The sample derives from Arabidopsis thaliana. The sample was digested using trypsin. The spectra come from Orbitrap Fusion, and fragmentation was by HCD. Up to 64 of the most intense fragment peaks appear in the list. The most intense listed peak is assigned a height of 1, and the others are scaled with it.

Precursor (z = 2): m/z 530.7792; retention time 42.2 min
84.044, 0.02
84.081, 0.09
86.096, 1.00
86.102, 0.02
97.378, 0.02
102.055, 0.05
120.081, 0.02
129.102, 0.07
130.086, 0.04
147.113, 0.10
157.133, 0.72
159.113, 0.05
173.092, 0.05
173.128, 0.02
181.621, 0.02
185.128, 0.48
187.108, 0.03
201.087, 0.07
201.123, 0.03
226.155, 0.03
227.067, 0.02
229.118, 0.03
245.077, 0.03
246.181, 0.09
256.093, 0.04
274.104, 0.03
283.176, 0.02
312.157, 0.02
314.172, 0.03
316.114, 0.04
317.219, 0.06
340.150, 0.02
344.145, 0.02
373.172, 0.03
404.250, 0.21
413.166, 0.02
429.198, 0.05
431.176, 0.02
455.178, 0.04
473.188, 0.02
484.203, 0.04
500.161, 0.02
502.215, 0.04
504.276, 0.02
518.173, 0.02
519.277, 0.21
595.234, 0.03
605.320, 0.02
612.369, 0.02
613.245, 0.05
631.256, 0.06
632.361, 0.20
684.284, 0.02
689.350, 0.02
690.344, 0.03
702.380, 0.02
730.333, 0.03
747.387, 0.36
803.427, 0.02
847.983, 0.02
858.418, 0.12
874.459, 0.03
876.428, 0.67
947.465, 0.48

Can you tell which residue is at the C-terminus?
The residue is lysine (K).

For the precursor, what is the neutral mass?
1059.544 Da [(m/z − 1.00728) × 2].

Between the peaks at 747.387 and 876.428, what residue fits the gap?
The gap comes to 129.041. The residue that fits is glutamate (E), residue mass 129.043.

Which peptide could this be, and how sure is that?
LAEDIDSAVK
Match confidence: very strong

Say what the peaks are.
86.096 is imm(L/I) | 157.133 is a2 | 876.428 is y8 | 185.128 is b2 | 947.465 is y9 | 747.387 is y7 | 519.277 is y5 | 404.250 is y4 | 632.361 is y6 | 858.418 is y8-H2O | 147.113 is y1 | 84.081 is imm(K-NH3) | 246.181 is y2 | 201.087 is internal-AE | 129.102 is y1-H2O | 317.219 is y3 | 429.198 is b4 | 173.092 is internal-AE-CO | 102.055 is imm(E) | 316.114 is internal-AED | 130.086 is y1-NH3 | 256.093 is internal-DSA-H2O | 245.077 is internal-ED | 229.118 is internal-DI | 373.172 is internal-DSAV | 201.123 is internal-DI-CO | 314.172 is b3 | 274.104 is internal-DSA | 84.044 is imm(E-H2O) | 344.145 is internal-DID | 227.067 is internal-ED-H2O | 473.188 is internal-EDID | 431.176 is internal-DIDS